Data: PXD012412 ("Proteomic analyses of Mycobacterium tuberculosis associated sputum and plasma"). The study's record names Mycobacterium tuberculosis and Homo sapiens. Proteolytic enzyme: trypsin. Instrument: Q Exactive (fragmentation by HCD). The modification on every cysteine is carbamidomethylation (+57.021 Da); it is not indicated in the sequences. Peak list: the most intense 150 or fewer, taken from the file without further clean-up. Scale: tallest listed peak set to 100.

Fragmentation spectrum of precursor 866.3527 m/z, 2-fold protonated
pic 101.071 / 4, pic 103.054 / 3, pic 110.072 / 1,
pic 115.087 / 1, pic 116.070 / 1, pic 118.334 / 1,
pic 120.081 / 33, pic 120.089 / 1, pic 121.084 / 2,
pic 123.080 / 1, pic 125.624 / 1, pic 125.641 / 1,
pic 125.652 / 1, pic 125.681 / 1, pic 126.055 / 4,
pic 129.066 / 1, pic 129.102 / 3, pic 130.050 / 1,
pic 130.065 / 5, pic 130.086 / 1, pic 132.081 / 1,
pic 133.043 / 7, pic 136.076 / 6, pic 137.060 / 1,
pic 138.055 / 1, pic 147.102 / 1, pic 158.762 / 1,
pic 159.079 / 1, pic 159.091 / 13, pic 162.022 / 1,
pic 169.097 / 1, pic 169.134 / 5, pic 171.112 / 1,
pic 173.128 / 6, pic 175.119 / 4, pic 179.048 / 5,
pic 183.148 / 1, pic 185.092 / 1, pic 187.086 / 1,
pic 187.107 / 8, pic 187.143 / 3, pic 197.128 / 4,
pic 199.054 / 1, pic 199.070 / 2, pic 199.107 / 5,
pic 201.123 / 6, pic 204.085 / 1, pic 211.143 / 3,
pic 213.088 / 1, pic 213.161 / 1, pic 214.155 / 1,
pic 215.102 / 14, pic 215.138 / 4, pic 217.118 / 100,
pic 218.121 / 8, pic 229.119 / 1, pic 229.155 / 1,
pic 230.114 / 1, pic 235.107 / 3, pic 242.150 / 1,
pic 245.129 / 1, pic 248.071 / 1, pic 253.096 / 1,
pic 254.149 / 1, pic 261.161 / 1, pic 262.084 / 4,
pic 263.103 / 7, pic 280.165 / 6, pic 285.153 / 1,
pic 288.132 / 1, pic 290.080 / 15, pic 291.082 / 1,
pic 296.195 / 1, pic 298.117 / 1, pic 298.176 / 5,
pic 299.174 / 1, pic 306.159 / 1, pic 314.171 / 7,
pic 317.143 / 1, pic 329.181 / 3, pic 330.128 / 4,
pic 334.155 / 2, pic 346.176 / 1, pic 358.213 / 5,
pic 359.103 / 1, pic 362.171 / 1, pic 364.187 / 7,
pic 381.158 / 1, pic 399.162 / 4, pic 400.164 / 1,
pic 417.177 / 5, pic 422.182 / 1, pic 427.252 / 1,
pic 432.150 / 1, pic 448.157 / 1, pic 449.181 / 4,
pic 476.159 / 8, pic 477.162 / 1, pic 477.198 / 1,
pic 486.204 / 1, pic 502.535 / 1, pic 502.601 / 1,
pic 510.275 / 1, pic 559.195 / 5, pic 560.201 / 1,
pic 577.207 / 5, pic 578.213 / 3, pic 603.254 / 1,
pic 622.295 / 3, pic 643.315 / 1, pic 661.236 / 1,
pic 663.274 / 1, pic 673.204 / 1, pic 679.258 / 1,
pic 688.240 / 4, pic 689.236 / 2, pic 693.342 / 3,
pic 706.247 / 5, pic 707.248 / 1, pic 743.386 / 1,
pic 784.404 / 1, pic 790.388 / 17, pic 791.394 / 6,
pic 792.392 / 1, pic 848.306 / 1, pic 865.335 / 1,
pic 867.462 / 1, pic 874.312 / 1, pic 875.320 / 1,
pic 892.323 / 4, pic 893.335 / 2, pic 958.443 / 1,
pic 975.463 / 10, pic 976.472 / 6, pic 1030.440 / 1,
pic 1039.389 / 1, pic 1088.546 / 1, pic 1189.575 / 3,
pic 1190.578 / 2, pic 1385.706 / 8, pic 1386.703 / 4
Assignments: 120.081 immonium F, 121.084 immonium F+i, 133.043 a1, 159.091 immonium W, 187.107 int DV-CO, 199.107 y2-H2O, 215.102 int DV, 217.118 y2, 218.121 y2+i, 235.107 int FD-CO, 245.129 int FP, 262.084 a2, 263.103 int FD, 288.132 int WT, 290.080 b2, 291.082 b2+i, 306.159 int WF-CO, 330.128 int DVD, 334.155 int WF, 346.176 y3-H2O, 362.171 int FDV, 364.187 y3, 417.177 int EWT, 448.157 a3, 449.181 int WFD, 476.159 b3, 477.162 b3+i, 477.198 int FDVD, 559.195 b4-H2O, 560.201 b4-H2O+i, 577.207 b4, 578.213 b4+i, 603.254 int WTEW, 688.240 b5-H2O, 706.247 b5, 707.248 b5+i, 874.312 b6-H2O, 892.323 b6, 1039.389 b7
First choice: CEWTEWFDVDFPT (prob. 99%)
Mods: only the fixed ones
Mass error: -0.8 ppm
Explained intensity: 56%
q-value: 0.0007
Species: Homo sapiens
Specificity: one end was not made by the enzyme